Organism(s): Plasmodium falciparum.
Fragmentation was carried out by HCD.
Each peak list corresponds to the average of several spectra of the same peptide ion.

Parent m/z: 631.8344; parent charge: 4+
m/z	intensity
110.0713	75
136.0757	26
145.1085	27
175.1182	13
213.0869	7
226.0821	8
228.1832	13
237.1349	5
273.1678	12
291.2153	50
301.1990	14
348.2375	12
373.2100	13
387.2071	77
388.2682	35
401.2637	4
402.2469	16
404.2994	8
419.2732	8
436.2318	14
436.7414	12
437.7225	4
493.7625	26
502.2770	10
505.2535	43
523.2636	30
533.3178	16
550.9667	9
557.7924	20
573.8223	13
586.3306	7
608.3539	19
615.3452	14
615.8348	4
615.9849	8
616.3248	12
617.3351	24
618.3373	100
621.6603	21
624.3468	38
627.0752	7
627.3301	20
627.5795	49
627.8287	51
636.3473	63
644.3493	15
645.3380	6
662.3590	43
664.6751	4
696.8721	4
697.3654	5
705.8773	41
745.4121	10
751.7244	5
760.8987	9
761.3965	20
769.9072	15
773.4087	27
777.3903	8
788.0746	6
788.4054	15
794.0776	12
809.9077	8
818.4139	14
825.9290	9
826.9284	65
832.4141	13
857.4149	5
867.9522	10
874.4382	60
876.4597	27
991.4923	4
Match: [iTRAQ4plex]-QYSIHVNQYTK[iTRAQ4plex]PDENQK[iTRAQ4plex] (secure)
Theoretical neutral mass: 2523.3083 Da
Explained intensity: 84%
Backbone bonds with an ion: 16 of 16
From protein: Aminopeptidase N (M1AAP, O96935)
Position in protein: 666-682
Residues whose order the peaks leave open: none
Peak identities: 291.22 y1 | 419.27 y2 | 533.32 y3 | 662.36 y4 | 777.39 y5 | 874.44 y6 | 437.72 y6²⁺ | 573.82 y7²⁺ | 624.35 y8²⁺ | 705.88 y9²⁺ | 769.91 y10²⁺ | 826.93 y11²⁺ | 876.46 y12²⁺ | 273.17 b1 | 436.23 b2 | 523.26 b3 | 636.35 b4 | 773.41 b5 | 387.21 b5²⁺ | 436.74 b6²⁺ | 493.76 b7²⁺ | 557.79 b8²⁺ | 550.97 b11³⁺ | 621.66 b13³⁺ | 664.68 b14³⁺ | 401.26 y2-H2O | 402.25 y2-NH3 | 644.35 y4-H2O | 645.34 y4-NH3 | 857.41 y6-NH3 | 615.35 y8-H2O²⁺ | 615.83 y8-NH3²⁺ | 696.87 y9-H2O²⁺ | 697.37 y9-NH3²⁺ | 760.90 y10-H2O²⁺ | 761.40 y10-NH3²⁺ | 818.41 y11-NH3²⁺ | 867.95 y12-NH3²⁺ | 505.25 b3-H2O | 618.34 b4-H2O | 608.35 a4 | 745.41 a5 | 627.33 precursor-H2O⁴⁺ | 627.58 precursor-NH3⁴⁺ | 213.09 internal PD | 237.13 internal HV | 586.33 internal TK[iTRAQ4plex]PD | 110.07 immonium H | 136.08 immonium Y | 145.11 intact tag | 627.83 precursor-NH3⁴⁺ M+1